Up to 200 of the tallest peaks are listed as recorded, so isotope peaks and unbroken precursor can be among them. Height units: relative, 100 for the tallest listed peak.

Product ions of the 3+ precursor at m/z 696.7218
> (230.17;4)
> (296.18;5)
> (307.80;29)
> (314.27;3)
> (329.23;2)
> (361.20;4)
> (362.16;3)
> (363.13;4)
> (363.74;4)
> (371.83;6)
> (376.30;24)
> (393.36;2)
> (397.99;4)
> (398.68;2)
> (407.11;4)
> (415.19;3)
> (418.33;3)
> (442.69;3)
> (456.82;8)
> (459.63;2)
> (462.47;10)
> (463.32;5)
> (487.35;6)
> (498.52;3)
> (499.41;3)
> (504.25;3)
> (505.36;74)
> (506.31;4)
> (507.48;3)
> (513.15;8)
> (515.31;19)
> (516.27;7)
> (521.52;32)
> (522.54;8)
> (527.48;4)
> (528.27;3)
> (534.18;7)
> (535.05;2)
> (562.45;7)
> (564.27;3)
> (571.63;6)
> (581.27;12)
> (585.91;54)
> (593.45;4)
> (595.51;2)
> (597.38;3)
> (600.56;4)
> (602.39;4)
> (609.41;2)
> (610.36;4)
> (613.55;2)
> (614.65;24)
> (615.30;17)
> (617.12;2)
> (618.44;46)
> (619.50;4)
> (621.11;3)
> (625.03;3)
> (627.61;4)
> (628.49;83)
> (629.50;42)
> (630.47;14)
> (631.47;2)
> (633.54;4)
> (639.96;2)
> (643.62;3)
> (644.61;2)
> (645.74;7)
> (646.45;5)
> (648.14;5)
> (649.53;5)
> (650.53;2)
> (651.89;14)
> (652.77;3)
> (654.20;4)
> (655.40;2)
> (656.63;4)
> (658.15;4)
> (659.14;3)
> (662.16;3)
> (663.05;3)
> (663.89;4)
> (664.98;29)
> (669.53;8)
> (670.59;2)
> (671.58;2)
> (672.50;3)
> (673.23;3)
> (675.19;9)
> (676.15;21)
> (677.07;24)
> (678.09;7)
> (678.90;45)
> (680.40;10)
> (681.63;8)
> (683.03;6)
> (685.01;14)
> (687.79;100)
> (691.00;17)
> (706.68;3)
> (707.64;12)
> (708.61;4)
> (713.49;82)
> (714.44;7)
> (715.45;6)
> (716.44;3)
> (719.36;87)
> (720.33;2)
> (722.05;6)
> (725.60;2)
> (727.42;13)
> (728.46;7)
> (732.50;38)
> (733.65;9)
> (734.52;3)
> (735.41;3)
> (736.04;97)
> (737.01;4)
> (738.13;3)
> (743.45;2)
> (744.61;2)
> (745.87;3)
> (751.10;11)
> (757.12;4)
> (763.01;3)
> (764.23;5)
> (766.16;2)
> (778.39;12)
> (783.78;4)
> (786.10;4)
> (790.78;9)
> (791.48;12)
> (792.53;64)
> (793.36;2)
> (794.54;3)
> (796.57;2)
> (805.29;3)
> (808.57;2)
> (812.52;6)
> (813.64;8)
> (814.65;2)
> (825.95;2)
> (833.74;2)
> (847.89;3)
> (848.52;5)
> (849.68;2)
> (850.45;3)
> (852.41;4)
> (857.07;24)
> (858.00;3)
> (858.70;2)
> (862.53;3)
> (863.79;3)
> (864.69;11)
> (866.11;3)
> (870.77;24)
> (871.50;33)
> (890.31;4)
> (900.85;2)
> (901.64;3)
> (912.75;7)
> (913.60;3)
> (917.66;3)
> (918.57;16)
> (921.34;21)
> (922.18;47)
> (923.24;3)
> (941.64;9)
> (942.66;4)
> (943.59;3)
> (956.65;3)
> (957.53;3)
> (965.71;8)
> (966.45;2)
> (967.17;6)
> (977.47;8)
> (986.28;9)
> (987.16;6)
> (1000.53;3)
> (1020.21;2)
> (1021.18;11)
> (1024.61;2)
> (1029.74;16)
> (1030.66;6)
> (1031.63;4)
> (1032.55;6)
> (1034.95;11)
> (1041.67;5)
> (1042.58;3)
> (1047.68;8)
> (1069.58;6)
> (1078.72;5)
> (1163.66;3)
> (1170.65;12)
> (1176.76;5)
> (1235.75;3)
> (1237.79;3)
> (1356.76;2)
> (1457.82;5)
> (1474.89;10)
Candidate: (+229.16)-RIDQAVEEWNIEK(+229.16)
Confidence: 0.99
Modifications: a TMT 6/10/11-plex tag on the N-terminus and a TMT 6/10/11-plex tag on K13; Calculated mass: 2087.1417 Da; Explained intensity: 33%; Backbone bonds with an ion: 9 of 12; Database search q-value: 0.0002; Source protein: Protein FAM204A (FAM204A, Q9H8W3); Organism: Homo sapiens; Order not fixed by the main ion series: R1-I2, Q4-V6
Peak assignments:
376.30	y1 +K(+229.16)
505.36	y2 +E
618.44	y3 +I
732.50	y4 +N
918.57	y5 +W
1047.68	y6 +E
1474.89	y10
499.41	b2 +(+229.16)-RI
307.80	b3(2+) +D
456.82	b6(2+) +QAV
1041.67	b7 +E
521.52	b7(2+)
1170.65	b8 +E
585.91	b8(2+)
1356.76	b9 +W
678.90	b9(2+)
736.04	b10(2+) +N
792.53	b11(2+) +I
857.07	b12(2+) +E
515.31	y6-18(2+)
664.98	y9-18(2+)
691.00	p-18(3+)
506.31	y2+i
619.50	y3+i
733.65	y4+i
1042.58	b7+i

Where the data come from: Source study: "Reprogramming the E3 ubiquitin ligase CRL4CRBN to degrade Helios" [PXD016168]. Sample from Homo sapiens. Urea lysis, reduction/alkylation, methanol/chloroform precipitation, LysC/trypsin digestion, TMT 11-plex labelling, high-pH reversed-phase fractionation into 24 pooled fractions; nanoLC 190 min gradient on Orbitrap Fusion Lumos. Recorded for this sample: run type: fraction series; strain: Jurkat; material: cells; health: T-cell acute lymphoblastic leukemia cell line; time: 4 hours; tmt channels: vehicle (DMSO) x3, ALV1 1 µM, ALV2 1 µM; fraction: 16. Protease for the digest: trypsin. Mass spectrometer Orbitrap Fusion Lumos, fragmentation CID. Fragment masses are of low resolution, good to about 0.5 m/z.